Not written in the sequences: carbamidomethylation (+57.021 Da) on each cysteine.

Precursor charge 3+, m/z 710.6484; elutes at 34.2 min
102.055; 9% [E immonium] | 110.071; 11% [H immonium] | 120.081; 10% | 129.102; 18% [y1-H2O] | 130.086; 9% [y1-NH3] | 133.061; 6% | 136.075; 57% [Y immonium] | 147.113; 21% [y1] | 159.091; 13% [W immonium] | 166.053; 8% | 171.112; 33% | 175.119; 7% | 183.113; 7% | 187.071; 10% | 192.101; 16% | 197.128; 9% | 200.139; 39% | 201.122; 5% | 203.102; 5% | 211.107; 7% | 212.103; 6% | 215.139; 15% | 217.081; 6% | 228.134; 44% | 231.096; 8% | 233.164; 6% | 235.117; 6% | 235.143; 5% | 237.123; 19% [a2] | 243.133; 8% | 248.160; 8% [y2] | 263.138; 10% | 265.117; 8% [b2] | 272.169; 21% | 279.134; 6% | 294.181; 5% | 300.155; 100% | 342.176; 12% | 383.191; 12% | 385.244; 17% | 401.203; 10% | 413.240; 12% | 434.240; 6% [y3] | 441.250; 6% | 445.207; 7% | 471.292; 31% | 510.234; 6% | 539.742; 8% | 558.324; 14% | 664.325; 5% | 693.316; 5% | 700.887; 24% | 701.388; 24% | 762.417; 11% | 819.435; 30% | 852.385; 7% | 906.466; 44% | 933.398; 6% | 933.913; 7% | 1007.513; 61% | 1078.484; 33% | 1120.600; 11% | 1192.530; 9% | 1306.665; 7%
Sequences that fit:
1. YTDEEYENHLTDSVWTK [good]
Elemental formula: C94H132N22O35; Precursor mass error: +0.4 ppm; Matched intensity: 18%; Backbone bonds with an ion: 4 of 16; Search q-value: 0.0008; Protein match: SWR1-complex protein 4 (SWC4, Q8VZL6); Protein positions: 116-132; Protein's organism: Arabidopsis thaliana; Residues whose order the peaks leave open: Y1-T2, D3-V14

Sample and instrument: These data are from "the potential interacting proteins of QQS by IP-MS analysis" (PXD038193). Species of origin: Arabidopsis thaliana. Conditions of this sample: material: anthers; time: flower stage 12-15; genotype: QQS overexpression (35S:QQS-GFP); extract: anti-GFP immunoprecipitation. The digestion used trypsin. Instrument: LTQ; fragmentation: HCD.